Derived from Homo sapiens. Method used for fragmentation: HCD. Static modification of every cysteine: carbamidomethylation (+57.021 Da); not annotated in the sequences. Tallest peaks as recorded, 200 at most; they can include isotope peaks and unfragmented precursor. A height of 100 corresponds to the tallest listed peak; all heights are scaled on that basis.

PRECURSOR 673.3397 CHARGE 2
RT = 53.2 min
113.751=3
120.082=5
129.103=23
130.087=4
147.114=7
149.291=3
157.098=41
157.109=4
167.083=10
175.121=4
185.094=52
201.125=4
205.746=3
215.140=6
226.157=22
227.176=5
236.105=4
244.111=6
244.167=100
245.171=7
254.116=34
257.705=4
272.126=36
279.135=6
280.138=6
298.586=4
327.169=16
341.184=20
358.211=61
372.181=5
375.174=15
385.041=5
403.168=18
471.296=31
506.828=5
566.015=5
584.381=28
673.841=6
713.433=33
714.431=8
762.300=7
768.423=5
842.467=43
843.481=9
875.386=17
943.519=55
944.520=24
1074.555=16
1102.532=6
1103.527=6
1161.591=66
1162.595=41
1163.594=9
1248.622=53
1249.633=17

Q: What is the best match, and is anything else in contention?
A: PSSMTEEILNPK
Confidence: 0.99

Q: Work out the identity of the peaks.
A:
y1+ 147.114
y2+ 244.167
y3+ 358.211
y4+ 471.296
y5+ 584.381
y7+ 842.467
y8+ 943.519
y9+ 1074.555
y10+ 1161.591
y11+ 1248.622
b2+ 185.094
b3+ 272.126
b4+ 403.168
b7+ 762.300
b8+ 875.386
y1-H2O+ 129.103
y1-NH3+ 130.087
y2-H2O+ 226.157
y3-NH3+ 341.184
b2-H2O+ 167.083
b3-H2O+ 254.116
a2+ 157.098
a4+ 375.174
internal-IL 227.176
internal-EEI 372.181
y2+ 13C 245.171
y8+ 13C 944.520
y10+ 13C 1162.595
y10+ 13C2 1163.594
y11+ 13C 1249.633

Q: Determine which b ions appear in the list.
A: b2, b3, b4, b7 and b8.

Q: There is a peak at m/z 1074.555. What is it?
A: The ion y9+ gives the peak at m/z 1074.555; it corresponds to the last 9 residues (MTEEILNPK), charge 1+.

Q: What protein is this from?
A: Ephexin-1 (NGEF, Q8N5V2), residues 664 to 675.